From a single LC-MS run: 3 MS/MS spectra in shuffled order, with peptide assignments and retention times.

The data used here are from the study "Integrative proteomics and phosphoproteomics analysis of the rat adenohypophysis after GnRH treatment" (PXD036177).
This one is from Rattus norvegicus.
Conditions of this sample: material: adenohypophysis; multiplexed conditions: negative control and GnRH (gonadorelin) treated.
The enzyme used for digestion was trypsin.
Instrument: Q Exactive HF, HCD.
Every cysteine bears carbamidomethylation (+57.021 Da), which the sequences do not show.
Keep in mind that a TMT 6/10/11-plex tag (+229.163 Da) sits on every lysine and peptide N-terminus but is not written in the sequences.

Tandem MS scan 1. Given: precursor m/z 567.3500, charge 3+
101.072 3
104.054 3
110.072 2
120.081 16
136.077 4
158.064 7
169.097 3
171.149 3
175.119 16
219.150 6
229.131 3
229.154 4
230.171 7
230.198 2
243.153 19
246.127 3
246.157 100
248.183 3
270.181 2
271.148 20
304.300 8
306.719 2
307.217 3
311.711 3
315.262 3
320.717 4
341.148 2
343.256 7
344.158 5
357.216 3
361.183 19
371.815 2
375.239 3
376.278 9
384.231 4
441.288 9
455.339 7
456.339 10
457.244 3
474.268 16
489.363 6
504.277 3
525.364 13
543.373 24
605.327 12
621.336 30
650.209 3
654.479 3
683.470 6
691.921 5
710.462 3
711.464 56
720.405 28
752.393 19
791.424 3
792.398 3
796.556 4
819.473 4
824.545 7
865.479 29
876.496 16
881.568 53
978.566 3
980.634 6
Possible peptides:
1. LLSPALGVVFLN(deam)AR (0.99)
Peak assignments: 120.081 = immonium F | 169.097 = internal PA | 175.119 = y1 | 229.131 = y2-NH3 | 230.171 = cleaved tag | 246.157 = y2 | 270.181 = internal LGV | 315.262 = a1 | 343.256 = b1 | 344.158 = y3-NH3 | 361.183 = y3 | 456.339 = b2 | 457.244 = y4-NH3 | 474.268 = y4 | 525.364 = b3-H2O | 543.373 = b3 | 621.336 = y5 | 683.470 = a5 | 711.464 = b5 | 720.405 = y6 | 796.556 = a6 | 819.473 = y7 | 824.545 = b6 | 876.496 = y8 | 881.568 = b7 | 980.634 = b8
tR = 54.6 min

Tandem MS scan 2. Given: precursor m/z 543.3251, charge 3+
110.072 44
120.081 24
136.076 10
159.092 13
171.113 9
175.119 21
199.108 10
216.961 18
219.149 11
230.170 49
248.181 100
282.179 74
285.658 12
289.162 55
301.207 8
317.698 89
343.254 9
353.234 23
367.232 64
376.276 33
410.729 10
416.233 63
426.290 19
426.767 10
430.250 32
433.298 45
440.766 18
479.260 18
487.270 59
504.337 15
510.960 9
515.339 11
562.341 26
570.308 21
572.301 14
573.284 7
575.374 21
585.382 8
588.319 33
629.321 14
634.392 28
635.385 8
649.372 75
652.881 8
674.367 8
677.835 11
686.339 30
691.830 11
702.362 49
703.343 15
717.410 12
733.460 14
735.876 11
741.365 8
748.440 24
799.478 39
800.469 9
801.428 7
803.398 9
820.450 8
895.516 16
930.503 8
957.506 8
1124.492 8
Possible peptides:
1. PVHAVFVSEGK (0.99)
Peak assignments: 110.072 = immonium H | 120.081 = immonium F | 230.170 = cleaved tag | 282.179 = b3^2 | 317.698 = b4^2 | 367.232 = b5^2 | 376.276 = y1 | 426.290 = b2 | 433.298 = y2 | 440.766 = b6^2 | 562.341 = y3 | 634.392 = b4 | 649.372 = y4 | 733.460 = b5 | 748.440 = y5 | 895.516 = y6
tR = 30.8 min

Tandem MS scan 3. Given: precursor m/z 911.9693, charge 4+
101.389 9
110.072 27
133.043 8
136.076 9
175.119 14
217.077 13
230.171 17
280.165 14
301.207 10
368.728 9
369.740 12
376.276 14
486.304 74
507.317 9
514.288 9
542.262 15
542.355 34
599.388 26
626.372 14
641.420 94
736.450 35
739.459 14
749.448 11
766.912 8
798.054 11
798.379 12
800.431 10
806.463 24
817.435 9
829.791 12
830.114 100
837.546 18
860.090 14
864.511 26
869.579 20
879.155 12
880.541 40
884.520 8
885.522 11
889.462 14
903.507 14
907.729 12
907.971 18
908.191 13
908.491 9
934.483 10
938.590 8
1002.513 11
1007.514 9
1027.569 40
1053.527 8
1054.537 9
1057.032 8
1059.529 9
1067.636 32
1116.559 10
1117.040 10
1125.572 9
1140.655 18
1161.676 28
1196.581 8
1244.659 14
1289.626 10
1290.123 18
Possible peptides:
1. ALQVPVTEPCAHTGSPQDNCLLYQHLPLTR (0.99)
Peak assignments: 110.072 = immonium H | 133.043 = immonium C(cam) | 136.076 = immonium Y | 175.119 = y1 | 230.171 = cleaved tag | 301.207 = b1 | 368.728 = y6^2 | 486.304 = y4 | 514.288 = y8^2 | 542.355 = b3 | 599.388 = y5 | 641.420 = b4 | 736.450 = y6 | 766.912 = b12^2 | 817.435 = b13^2 | 837.546 = b6 | 860.090 = y22^3 | 864.511 = y7 | 889.462 = b15^2 | 907.729 = parent-NH3^4 | 934.483 = y15^2 | 938.590 = b7 | 1027.569 = y8 | 1057.032 = y18^2 | 1059.529 = b18^2 | 1067.636 = b8 | 1116.559 = b19^2 | 1117.040 = y19-NH3^2 | 1125.572 = y19^2 | 1140.655 = y9 | 1196.581 = b20^2 | 1289.626 = y22^2 | 1290.123 = y22^2+i
tR = 45.6 min